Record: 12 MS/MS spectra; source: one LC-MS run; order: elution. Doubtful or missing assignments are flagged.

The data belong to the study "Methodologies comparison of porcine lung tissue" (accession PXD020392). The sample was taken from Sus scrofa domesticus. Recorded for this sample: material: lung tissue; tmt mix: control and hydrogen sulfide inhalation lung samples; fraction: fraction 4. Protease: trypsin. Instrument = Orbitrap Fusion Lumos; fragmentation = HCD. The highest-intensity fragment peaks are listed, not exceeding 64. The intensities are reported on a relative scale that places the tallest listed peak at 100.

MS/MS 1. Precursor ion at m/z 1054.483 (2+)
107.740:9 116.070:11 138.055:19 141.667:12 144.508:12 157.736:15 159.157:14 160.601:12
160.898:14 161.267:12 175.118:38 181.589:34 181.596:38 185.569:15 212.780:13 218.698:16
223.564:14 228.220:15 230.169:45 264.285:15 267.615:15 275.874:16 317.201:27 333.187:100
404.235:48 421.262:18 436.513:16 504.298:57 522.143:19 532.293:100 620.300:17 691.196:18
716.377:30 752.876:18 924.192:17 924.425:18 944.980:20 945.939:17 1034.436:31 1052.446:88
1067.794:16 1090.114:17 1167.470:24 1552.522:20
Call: [TMT6plex]-SSQPSPGAN[Deamidated]EESSATDSAR
Reliability: 0.65
Annotated peaks: 333.187 (y3) | 532.293 (b3) | 1052.446 (y10) | 504.298 (a3) | 404.235 (b2) | 230.169 (whole tag) | 175.118 (y1) | 1034.436 (y10-H2O) | 716.377 (b5) | 317.201 (b1) | 1167.470 (y11) | 620.300 (y6)

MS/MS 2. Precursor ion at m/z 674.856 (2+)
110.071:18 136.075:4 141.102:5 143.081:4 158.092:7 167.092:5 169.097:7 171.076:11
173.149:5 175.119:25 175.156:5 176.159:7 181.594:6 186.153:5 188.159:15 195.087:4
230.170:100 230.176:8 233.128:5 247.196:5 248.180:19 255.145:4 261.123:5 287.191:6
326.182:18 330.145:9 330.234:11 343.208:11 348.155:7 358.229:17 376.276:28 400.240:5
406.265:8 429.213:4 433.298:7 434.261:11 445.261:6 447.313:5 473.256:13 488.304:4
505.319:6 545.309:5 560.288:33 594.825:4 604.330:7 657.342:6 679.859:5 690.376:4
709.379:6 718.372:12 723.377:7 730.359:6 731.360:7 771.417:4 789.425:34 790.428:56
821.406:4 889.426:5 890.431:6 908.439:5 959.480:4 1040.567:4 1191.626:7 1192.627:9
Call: [TMT6plex]-QSDPYSVPAR
Reliability: 0.99
Calculated monoisotopic mass: 1347.6986 Da | Bond coverage: 6 of 9 | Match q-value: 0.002 | Specificity: one end was not made by the enzyme | Residues whose order the peaks leave open: Y5-V7, P8-A9
Annotated peaks: 230.170 (whole tag) | 789.425 (y7) | 560.288 (b3) | 175.119 (y1) | 326.182 (y3-NH3) | 358.229 (b1) | 330.234 (a1) | 343.208 (y3) | 330.145 (PYS-H2O internal) | 348.155 (PYS internal) | 158.092 (y1-NH3) | 657.342 (b4) | 445.261 (b2) | 889.426 (b6-H2O) | 136.075 (imm(Y)) | 771.417 (y7-H2O)

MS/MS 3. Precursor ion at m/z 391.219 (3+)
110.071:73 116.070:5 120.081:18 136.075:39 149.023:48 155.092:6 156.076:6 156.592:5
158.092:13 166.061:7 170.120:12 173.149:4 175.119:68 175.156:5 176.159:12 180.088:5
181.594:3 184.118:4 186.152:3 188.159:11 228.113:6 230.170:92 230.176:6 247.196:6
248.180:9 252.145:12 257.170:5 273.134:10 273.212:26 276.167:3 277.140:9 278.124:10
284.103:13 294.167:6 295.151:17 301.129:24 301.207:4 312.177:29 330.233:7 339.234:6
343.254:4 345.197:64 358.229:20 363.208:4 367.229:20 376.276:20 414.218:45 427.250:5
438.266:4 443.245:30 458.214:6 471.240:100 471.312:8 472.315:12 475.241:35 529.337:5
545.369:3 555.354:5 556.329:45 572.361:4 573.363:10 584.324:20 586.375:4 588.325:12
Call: [TMT6plex]-DS[Dehydrated]GLLYHR
Reliability: 0.90
Calculated monoisotopic mass: 1170.6348 Da | Bond coverage: 7 of 7 | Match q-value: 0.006 | Residues whose order the peaks leave open: none
Annotated peaks: 471.240 (b3) | 230.170 (whole tag) | 110.071 (imm(H)) | 175.119 (y1) | 345.197 (b1) | 414.218 (b2) | 556.329 (a4) | 136.075 (imm(Y)) | 475.241 (y3) | 443.245 (a3) | 312.177 (y2) | 301.129 (YH internal) | 584.324 (b4) | 295.151 (y2-NH3) | 158.092 (y1-NH3) | 588.325 (y4) | 273.134 (YH-CO internal) | 458.214 (y3-NH3) | 294.167 (y2-H2O) | 156.592 (y2^2+)

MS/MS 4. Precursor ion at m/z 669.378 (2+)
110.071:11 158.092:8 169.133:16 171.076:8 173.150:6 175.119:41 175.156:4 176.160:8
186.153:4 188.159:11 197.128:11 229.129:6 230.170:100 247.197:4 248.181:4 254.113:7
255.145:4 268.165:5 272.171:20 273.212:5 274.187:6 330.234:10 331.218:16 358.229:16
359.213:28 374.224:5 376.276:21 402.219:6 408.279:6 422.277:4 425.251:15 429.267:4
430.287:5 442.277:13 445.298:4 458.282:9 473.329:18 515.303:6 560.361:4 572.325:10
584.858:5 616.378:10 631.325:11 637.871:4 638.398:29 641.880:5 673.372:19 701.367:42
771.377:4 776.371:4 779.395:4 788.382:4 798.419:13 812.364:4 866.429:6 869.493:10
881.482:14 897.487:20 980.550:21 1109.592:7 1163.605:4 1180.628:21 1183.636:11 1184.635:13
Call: [TMT6plex]-QASDFSPK[TMT6plex]
Reliability: 0.80
Annotated peaks: 230.170 (whole tag) | 376.276 (y1) | 473.329 (y2) | 358.229 (b1) | 631.325 (b4) | 330.234 (a1) | 560.361 (y3) | 429.267 (b2)

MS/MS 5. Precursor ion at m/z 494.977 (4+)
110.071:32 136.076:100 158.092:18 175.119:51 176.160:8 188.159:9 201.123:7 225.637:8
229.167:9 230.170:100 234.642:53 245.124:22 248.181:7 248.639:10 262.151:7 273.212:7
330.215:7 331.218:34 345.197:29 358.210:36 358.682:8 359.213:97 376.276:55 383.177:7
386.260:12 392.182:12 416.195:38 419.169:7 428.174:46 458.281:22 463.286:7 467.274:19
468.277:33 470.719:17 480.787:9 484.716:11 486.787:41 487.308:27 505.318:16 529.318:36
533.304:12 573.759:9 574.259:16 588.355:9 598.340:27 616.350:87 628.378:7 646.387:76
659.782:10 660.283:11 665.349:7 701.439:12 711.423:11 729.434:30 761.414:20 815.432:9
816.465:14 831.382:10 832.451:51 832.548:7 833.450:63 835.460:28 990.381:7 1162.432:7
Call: [TMT6plex]-EHYGDLADC[Carbamidomethyl]C[Carbamidomethyl]EK[TMT6plex] with a sodium ion in place of a proton (+21.982 Da); the site is not settled
Reliability: 0.90
Annotated peaks: 136.076 (imm(Y)) | 230.170 (whole tag) | 359.213 (b1) | 376.276 (y1) | 416.195 (b5^2+) | 331.218 (a1) | 468.277 (a2) | 110.071 (imm(H)) | 487.308 (y2-H2O) | 505.318 (y2) | 660.283 (y9^2+ 13C) | 248.639 (b2^2+) | 831.382 (b5) | 659.782 (y9^2+) | 573.759 (y7^2+) | 358.682 (b4^2+) | 665.349 (y3)

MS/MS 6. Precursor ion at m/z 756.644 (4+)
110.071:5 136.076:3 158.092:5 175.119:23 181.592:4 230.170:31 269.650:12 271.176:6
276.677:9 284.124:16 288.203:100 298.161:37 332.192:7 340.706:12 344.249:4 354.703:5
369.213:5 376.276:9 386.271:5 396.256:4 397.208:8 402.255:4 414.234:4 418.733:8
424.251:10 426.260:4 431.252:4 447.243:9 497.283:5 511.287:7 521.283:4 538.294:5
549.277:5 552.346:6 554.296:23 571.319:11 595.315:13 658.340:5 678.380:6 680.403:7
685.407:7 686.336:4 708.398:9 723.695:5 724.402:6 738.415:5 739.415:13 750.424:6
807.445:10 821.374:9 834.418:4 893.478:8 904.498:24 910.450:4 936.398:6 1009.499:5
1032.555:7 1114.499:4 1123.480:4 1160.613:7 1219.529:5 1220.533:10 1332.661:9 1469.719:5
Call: [TMT6plex]-GHNGLQGLP[Oxidation]GLAGHHGDQGAPGPVGPAGPR
Reliability: 0.70
Annotated peaks: 298.161 (b4^2+) | 230.170 (whole tag) | 904.498 (y10) | 175.119 (y1) | 595.315 (b4) | 269.650 (b3^2+) | 807.445 (y9) | 424.251 (b2) | 1332.661 (y15) | 447.243 (b7^2+) | 708.398 (b5) | 893.478 (b7) | 418.733 (b6^2+) | 680.403 (a5) | 1160.613 (y13) | 1032.555 (y12) | 750.424 (y8) | 497.283 (y5) | 110.071 (imm(H)) | 354.703 (b5^2+) | 1009.499 (y22^2+) | 158.092 (y1-NH3) | 1469.719 (y16) | 538.294 (b3) | 549.277 (P[Oxidation]GLAGH internal) | 396.256 (a2)

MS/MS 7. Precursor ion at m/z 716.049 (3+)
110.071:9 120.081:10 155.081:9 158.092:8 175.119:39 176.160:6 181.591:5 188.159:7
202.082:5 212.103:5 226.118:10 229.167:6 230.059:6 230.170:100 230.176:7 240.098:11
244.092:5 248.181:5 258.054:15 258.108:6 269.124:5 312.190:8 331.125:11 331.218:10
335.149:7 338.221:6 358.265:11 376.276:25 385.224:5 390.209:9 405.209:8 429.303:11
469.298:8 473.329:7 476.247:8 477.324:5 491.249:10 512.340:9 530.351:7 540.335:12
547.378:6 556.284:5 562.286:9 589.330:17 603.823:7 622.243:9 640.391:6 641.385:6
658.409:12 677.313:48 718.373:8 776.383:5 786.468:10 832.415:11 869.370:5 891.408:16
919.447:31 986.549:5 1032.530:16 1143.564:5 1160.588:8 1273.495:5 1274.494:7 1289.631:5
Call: [TMT6plex]-KATQQAEQLSNELATER
Reliability: 0.90
Alternative assignments: K[TMT6plex]ATQQAEQLSNELATER, probability 0.10
Calculated monoisotopic mass: 2145.1229 Da | Bond coverage: 15 of 16 | Residues whose order the peaks leave open: T15-E16
Annotated peaks for the leading candidate: 230.170 (whole tag) | 175.119 (y1) | 919.447 (y8) | 589.330 (y5) | 1032.530 (y9) | 658.409 (b4) | 832.415 (y7) | 358.265 (b1) | 331.125 (SNE internal) | 429.303 (b2) | 786.468 (b5) | 512.340 (b3-H2O) | 476.247 (y4) | 405.209 (y3) | 158.092 (y1-NH3) | 1160.588 (y10) | 718.373 (y6) | 530.351 (b3) | 641.385 (b4-NH3) | 1143.564 (y10-NH3) | 385.224 (b5-NH3^2+) | 1289.631 (y11) | 986.549 (b7)

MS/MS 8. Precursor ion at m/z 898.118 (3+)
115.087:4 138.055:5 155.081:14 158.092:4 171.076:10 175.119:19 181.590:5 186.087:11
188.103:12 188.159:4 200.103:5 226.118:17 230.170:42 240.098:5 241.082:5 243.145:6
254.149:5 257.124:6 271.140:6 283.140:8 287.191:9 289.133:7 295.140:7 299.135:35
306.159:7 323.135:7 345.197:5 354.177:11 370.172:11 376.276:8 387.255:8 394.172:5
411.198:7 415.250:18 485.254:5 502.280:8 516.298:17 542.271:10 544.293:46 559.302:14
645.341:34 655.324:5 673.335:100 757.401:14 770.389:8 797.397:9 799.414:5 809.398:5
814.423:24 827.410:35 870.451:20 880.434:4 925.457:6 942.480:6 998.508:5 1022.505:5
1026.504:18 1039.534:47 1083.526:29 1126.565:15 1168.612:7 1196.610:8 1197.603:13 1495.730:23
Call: [TMT6plex]-GQEEPGAQGLP[Oxidation]GQASPQGPTGPVMR as its M+1 isotope
Reliability: 0.99
Calculated monoisotopic mass: 2690.3285 Da | Bond coverage: 19 of 24 | Residues whose order the peaks leave open: A7-Q8, P11-Q13, P19-T20, P22-V23
Annotated peaks: 673.335 (b4) | 1039.534 (y10) | 544.293 (b3) | 230.170 (whole tag) | 299.135 (P[Oxidation]GQ internal) | 827.410 (b6) | 645.341 (a4) | 1083.526 (b9) | 814.423 (y8) | 1495.730 (y15) | 175.119 (y1) | 415.250 (b2) | 1026.504 (b8) | 516.298 (a3) | 226.118 (PQ internal) | 1126.565 (y11) | 559.302 (y5) | 155.081 (PG internal) | 757.401 (y7) | 1197.603 (y12) | 354.177 (PGAQ internal) | 186.087 (QG internal) | 370.172 (P[Oxidation]GQA internal) | 542.271 (y5-NH3) | 171.076 (P[Oxidation]G internal) | 797.397 (y8-NH3) | 287.191 (b1) | 502.280 (y4) | 283.140 (PQG internal) | 1196.610 (b10) | 387.255 (a2) | 770.389 (b5) | 411.198 (PGAQG internal) | 289.133 (y2-NH3) | 1168.612 (a10) | 306.159 (y2) | 942.480 (y9) | 925.457 (y9-NH3) | 257.124 (GAQ internal) | 485.254 (y4-NH3) | 254.149 (GPV internal) | 1022.505 (y10-NH3) | 655.324 (b4-H2O) | 809.398 (b6-H2O) | 200.103 (AQ internal) | 998.508 (a8) | 799.414 (a6) | 158.092 (y1-NH3) | 880.434 (b7-H2O)

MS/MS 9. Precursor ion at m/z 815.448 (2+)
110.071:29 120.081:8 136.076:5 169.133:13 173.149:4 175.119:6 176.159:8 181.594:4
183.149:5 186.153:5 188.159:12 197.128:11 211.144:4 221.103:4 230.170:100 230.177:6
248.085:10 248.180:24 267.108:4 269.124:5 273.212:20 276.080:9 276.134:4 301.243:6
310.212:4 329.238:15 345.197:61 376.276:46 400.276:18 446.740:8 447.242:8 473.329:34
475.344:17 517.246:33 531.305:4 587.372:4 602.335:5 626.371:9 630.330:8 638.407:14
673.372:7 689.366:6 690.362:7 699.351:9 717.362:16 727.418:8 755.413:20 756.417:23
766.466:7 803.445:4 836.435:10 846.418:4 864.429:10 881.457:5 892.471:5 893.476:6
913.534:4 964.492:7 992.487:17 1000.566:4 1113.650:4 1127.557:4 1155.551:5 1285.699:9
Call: [TMT6plex]-N[Deamidated]GDLSFQYVK[TMT6plex]
Reliability: 0.99
Calculated monoisotopic mass: 1628.8816 Da | Bond coverage: 8 of 9 | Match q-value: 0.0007 | Residues whose order the peaks leave open: G2-D3
Annotated peaks: 230.170 (whole tag) | 345.197 (b1) | 376.276 (y1) | 517.246 (b3) | 475.344 (y2) | 992.487 (b7) | 717.362 (b5) | 638.407 (y3) | 864.429 (b6) | 836.435 (a6) | 699.351 (b5-H2O) | 1285.699 (y9) | 120.081 (imm(F)) | 630.330 (b4) | 766.466 (y4) | 964.492 (a7) | 689.366 (a5) | 1155.551 (b8) | 602.335 (a4) | 136.076 (imm(Y)) | 1000.566 (y6) | 1127.557 (a8) | 1113.650 (y7) | 913.534 (y5) | 846.418 (b6-H2O)

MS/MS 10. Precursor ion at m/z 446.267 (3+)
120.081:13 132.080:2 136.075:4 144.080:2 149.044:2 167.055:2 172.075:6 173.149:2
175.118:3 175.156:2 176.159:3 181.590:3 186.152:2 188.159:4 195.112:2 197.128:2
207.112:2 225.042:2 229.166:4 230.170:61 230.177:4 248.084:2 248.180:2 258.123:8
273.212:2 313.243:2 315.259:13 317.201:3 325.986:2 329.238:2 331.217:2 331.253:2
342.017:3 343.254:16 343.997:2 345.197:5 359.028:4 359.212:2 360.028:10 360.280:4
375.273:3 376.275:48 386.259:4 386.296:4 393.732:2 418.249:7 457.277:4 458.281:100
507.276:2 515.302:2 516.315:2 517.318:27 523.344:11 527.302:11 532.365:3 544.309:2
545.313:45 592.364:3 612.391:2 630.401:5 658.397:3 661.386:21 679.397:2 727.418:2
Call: [TMT6plex]-IDSLSS[Dehydrated]FK[TMT6plex]
Reliability: 0.65
Alternative assignments: [TMT6plex]-IDSLS[Dehydrated]SFK[TMT6plex], probability 0.25
Annotated peaks for the leading candidate: 458.281 (b2) | 230.170 (whole tag) | 376.275 (y1) | 545.313 (b3) | 517.318 (a3) | 661.386 (y4-H2O) | 343.254 (b1) | 120.081 (imm(F)) | 315.259 (a1) | 527.302 (b3-H2O) | 523.344 (y2) | 630.401 (a4) | 592.364 (y3) | 658.397 (b4) | 727.418 (b5-H2O) | 679.397 (y4)

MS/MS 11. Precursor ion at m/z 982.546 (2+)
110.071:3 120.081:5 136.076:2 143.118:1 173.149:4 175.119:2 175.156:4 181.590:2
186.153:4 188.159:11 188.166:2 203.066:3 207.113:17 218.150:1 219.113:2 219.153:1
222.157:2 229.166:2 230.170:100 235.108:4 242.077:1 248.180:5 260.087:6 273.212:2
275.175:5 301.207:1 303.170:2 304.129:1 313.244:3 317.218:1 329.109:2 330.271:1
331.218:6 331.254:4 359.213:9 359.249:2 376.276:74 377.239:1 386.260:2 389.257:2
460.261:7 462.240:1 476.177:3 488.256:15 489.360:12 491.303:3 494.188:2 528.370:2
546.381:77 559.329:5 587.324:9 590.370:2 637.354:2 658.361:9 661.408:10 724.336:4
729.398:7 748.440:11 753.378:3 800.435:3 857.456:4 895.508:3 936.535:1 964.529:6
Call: [TMT6plex]-EEVAAAGLQGFAVDK[TMT6plex] as its M+1 isotope
Reliability: 0.85
Alternative assignments: [TMT6plex]-EEVAAAGLQ[Deamidated]GFAVDK[TMT6plex], probability 0.10
Calculated monoisotopic mass: 1962.0828 Da | Bond coverage: 11 of 14 | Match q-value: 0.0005 | Residues whose order the peaks leave open: L8-F11
Annotated peaks for the leading candidate: 230.170 (whole tag) | 376.276 (y1) | 488.256 (b2) | 661.408 (y4) | 359.213 (b1) | 658.361 (b4) | 587.324 (b3) | 460.261 (a2) | 729.398 (b5) | 331.218 (a1) | 120.081 (imm(F)) | 559.329 (a3) | 857.456 (b7) | 491.303 (y2) | 800.435 (b6) | 359.249 (y1-NH3) | 590.370 (y3)

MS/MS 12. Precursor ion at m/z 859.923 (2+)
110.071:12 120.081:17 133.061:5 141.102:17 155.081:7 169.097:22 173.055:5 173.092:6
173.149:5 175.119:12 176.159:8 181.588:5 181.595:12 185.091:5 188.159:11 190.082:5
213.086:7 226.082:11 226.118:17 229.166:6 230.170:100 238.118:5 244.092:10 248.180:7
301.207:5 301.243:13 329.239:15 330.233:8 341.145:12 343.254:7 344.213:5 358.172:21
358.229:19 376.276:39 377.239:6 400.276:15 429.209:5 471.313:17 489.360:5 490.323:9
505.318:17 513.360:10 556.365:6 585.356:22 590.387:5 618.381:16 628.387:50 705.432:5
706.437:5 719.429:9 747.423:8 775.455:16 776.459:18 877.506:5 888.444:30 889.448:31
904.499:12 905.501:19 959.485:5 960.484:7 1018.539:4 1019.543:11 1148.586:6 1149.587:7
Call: [TMT6plex]-GAINMGDAFSPAPAGN
Reliability: 0.99
Calculated monoisotopic mass: 1717.8297 Da | Bond coverage: 9 of 15 | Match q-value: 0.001 | Specificity: one end was not made by the enzyme | Residues whose order the peaks leave open: G1-A2, M5-D7, F9-P11, P13-A14
Annotated peaks: 230.170 (whole tag) | 889.448 (b7 13C) | 888.444 (b7) | 585.356 (b4) | 358.172 (y4) | 358.229 (b2) | 226.118 (PAG internal) | 120.081 (imm(F)) | 471.313 (b3) | 341.145 (y4-NH3) | 244.092 (y3-NH3) | 330.233 (a2) | 173.055 (y2-NH3) | 429.209 (y5) | 959.485 (b8) | 190.082 (y2) | 133.061 (y1)